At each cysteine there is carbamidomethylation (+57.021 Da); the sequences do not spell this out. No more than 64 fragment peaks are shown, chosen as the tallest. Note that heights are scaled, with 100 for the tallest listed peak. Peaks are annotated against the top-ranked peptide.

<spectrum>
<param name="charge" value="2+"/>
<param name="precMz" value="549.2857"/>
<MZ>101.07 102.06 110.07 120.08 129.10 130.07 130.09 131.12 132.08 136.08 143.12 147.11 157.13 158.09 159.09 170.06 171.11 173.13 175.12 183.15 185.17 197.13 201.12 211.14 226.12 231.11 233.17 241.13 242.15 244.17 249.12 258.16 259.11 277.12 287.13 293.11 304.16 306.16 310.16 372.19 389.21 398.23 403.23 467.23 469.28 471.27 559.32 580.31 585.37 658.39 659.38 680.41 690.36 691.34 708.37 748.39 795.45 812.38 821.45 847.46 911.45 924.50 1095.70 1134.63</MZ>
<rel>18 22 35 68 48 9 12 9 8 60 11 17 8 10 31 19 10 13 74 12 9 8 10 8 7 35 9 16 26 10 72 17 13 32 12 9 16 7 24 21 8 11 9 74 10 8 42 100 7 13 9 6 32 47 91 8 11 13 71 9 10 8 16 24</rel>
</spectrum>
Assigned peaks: 580.31 y4, 708.37 y5, 175.12 y1, 467.23 y3, 249.12 a2, 821.45 y6, 120.08 Imm-F, 136.08 Imm-Y, 691.34 y5-NH3, 690.36 y5-H2O, 277.12 b2, 242.15 int. LQ, 102.06 a1, 372.19 b3-H2O, 101.07 Imm-Q, 304.16 y2, 259.11 b2-H2O, 287.13 y2-NH3, 158.09 y1-NH3, 293.11 int. YE
ID: EFLQIYER - confident, 99%
Modifications: none; Share of listed intensity explained: 58%; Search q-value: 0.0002; Source protein: arginine--tRNA ligase (Tb11.46.0008, Q386W0); Taxon: Trypanosoma brucei; Order not shown by the fragments: E1-F2

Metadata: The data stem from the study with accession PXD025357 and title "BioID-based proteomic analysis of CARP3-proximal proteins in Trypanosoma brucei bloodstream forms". The sample originates from Trypanosoma brucei. Sample conditions: material: cells; time: bloodstream form. Enzyme used for proteolysis: trypsin. Source instrument: Q Exactive. These are deconvoluted peaks, so an ion of higher charge, the precursor included, can appear at its 1+ m/z.